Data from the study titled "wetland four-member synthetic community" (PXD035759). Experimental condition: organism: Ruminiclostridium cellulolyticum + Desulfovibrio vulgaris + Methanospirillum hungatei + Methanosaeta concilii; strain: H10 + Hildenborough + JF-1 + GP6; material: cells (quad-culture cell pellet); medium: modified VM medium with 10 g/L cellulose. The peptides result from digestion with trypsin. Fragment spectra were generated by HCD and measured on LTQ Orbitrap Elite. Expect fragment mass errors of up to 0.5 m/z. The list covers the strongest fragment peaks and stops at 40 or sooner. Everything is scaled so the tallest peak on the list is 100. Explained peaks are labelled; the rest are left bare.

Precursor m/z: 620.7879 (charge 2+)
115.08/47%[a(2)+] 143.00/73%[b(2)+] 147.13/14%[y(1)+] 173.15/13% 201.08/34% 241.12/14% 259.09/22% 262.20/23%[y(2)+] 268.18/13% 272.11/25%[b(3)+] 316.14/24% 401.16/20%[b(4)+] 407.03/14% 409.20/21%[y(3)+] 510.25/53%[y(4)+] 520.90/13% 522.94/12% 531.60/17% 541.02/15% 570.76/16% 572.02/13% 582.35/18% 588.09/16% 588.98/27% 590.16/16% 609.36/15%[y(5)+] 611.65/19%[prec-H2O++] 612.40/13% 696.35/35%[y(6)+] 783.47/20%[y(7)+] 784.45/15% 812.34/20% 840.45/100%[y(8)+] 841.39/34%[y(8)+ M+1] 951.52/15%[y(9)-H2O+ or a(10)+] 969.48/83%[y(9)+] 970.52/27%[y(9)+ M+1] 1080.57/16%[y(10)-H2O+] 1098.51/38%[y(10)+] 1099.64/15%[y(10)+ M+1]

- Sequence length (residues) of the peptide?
  Number of residues: 12.

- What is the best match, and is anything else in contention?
  1) AAEEGSSVTFDK (high, 99%)